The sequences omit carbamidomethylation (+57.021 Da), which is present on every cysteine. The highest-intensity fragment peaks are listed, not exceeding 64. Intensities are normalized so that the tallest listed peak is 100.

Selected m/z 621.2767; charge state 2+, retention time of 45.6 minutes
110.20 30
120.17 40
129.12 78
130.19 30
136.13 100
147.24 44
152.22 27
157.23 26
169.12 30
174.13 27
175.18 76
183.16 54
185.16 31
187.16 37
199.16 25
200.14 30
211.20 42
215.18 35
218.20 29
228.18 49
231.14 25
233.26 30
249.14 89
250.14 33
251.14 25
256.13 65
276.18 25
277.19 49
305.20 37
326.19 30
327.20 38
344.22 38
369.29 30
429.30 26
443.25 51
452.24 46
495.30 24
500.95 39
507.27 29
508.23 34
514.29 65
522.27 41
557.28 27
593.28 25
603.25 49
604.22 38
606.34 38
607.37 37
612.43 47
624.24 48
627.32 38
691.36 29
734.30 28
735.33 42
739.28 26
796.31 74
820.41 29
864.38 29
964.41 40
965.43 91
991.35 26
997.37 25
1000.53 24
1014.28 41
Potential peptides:
#1 LNW[+31.9898]GDGDFSAK - fairly high
Mods: dioxidation on W3
Elemental formula: C54H76N14O20
Calculated monoisotopic mass: 1240.5360 Da
Mass error: +2.3 ppm
Share of listed intensity explained: 25%
Backbone bonds with an ion: 8 of 10
Precursor neutral mass: 1240.539 Da
Residues the ladder does not order: L1-N2, G6-D7
Identified fragments: imm F at 120.17 | y1-H2O at 129.12 | y1 at 147.24 | a2 or y2-H2O at 200.14 | y2 at 218.20 | b2 at 228.18 | y3 at 305.20 | b3-NH3 at 429.30 | y4 at 452.24 | precursor-H2O++ at 612.43 | y6 at 624.24 | y7 at 739.28 | y8 at 796.31 | y9-NH3 at 997.37 | y9 at 1014.28

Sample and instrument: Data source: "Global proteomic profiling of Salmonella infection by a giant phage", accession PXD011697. The sample was taken from Salmonella phage SPN3US. Recorded for this sample: material: cells; medium: M9CA medium with glucose. The digesting enzyme was trypsin. Source instrument: Orbitrap Fusion Lumos. Fragment tolerance: 0.5 m/z.